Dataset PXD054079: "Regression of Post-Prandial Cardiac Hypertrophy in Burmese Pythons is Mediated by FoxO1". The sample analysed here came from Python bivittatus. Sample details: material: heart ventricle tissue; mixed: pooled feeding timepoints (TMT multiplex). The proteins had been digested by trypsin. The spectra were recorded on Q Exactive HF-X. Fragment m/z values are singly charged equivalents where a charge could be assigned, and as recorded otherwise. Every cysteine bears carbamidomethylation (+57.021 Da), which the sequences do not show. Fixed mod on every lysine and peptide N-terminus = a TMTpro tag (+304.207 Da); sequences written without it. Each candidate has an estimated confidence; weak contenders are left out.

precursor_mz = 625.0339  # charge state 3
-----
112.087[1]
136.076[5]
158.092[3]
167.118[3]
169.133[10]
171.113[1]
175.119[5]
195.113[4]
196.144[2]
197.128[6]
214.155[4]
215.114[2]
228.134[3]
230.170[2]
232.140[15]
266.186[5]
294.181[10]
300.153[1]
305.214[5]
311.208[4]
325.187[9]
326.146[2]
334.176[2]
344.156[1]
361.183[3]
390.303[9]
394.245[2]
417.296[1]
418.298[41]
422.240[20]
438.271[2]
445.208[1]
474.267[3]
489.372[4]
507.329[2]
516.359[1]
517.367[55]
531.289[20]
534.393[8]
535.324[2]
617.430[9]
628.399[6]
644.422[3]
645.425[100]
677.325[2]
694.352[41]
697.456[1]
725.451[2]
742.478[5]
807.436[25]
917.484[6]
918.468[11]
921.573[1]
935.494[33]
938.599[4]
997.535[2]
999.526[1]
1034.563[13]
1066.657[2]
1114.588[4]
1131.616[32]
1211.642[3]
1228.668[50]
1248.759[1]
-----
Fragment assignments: y1 +R at 175.119; y2 +G at 232.140; y3 +E at 361.183; y4 +L at 474.267; y5 +G at 531.289; y6 +Y at 694.352; y7 +I at 807.436; y8 +Q at 935.494; y9 +V at 1034.563; y10 +P at 1131.616; y11 +P at 1228.668; b1 +L at 418.298; b2 +V at 517.367; b3 +Q at 645.425; b4 +P at 742.478; b6 +PV at 938.599; b7 +Q at 1066.657; y1-NH3 at 158.092; y2-NH3 at 215.114; y3-NH3 at 344.156; y6-NH3 at 677.325; y8-H2O at 917.484; y8-NH3 at 918.468; y10-NH3 at 1114.588; y11-NH3 at 1211.642; b3-NH3 at 628.399; b4-NH3 at 725.451; b6-NH3 at 921.573; a1 at 390.303; a2 at 489.372; a3 at 617.430; int PP-CO at 167.118; int PV-CO at 169.133; int GL at 171.113; int PP at 195.113; int PV at 197.128; int VQ at 228.134; int PPV at 294.181; int GLE at 300.153; int VQP at 325.187; int IYG at 334.176; int VQPP at 422.240; int PVQI at 438.271; int PPVQI at 535.324; immonium R-NH3 at 112.087; immonium Y at 136.076; whole tag at 305.214
Suggested sequence: LVQPPVQIYGLEGR (confidence 99%)
Mods: only the fixed ones
Calculated mass: 1872.0794 Da
Error: +0.3 ppm
Cleavages seen: 13 of 13
From protein: ATP synthase peripheral stalk subunit OSCP, mitochondrial (ATP5PO, A0A9F2MVE1)
Species: Python bivittatus